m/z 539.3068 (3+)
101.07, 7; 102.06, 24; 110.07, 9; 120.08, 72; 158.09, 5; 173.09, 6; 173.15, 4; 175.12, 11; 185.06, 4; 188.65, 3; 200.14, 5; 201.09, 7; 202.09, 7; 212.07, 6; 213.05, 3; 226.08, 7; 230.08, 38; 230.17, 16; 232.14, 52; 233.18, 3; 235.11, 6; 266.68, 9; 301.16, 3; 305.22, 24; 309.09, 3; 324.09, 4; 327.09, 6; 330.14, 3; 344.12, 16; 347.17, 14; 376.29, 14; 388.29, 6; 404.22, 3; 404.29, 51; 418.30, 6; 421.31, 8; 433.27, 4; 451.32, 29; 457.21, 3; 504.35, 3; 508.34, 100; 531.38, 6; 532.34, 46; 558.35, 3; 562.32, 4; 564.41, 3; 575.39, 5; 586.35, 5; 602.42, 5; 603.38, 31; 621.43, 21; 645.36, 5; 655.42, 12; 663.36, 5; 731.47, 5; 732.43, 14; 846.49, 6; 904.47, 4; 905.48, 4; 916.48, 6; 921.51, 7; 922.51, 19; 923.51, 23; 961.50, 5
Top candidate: [TMTpro]-VQAENDFGK[TMTpro]
Estimated confidence: confident
Also possible: none close
Modifications: a TMTpro tag on the N-terminus and a TMTpro tag on K9; Explained intensity: 59%; Protein: Neurofascin (Nfasc, Q810U3); Location: 801-809; Protein's organism: Mus musculus; Residues whose order the peaks leave open: N5-D6
Identified fragments:
101.07, 7 (Q immonium); 102.06, 24 (E immonium); 110.07, 9 (none); 120.08, 72 (F immonium); 158.09, 5 (none); 173.09, 6 (internal AE-CO); 173.15, 4 (none); 175.12, 11 (none); 185.06, 4 (none); 188.65, 3 (none); 200.14, 5 (none); 201.09, 7 (internal AE); 202.09, 7 (internal ND-CO); 212.07, 6 (none); 213.05, 3 (none); 226.08, 7 (none); 230.08, 38 (internal ND); 230.17, 16 (none); 232.14, 52 (none); 233.18, 3 (none); 235.11, 6 (none); 266.68, 9 (none); 301.16, 3 (none); 305.22, 24 (cleaved tag); 309.09, 3 (none); 324.09, 4 (none); 327.09, 6 (none); 330.14, 3 (none); 344.12, 16 (none); 347.17, 14 (none); 376.29, 14 (a1); 388.29, 6 (none); 404.22, 3 (none); 404.29, 51 (b1); 418.30, 6 (none); 421.31, 8 (none); 433.27, 4 (none); 451.32, 29 (y1); 457.21, 3 (none); 504.35, 3 (a2); 508.34, 100 (y2); 531.38, 6 (none); 532.34, 46 (b2); 558.35, 3 (none); 562.32, 4 (none); 564.41, 3 (none); 575.39, 5 (a3); 586.35, 5 (b3-NH3); 602.42, 5 (none); 603.38, 31 (b3); 621.43, 21 (none); 645.36, 5 (none); 655.42, 12 (y3); 663.36, 5 (none); 731.47, 5 (none); 732.43, 14 (b4); 846.49, 6 (none); 904.47, 4 (none); 905.48, 4 (none); 916.48, 6 (none); 921.51, 7 (none); 922.51, 19 (none); 923.51, 23 (none); 961.50, 5 (b6)

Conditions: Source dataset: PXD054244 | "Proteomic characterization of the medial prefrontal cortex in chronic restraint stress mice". Sample: Mus musculus. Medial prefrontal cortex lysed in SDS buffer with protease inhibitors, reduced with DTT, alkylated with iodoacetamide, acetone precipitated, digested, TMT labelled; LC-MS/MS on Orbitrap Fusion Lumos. The sample: material: medial prefrontal cortex. Protein cleavage by trypsin. Measured on Orbitrap Fusion Lumos.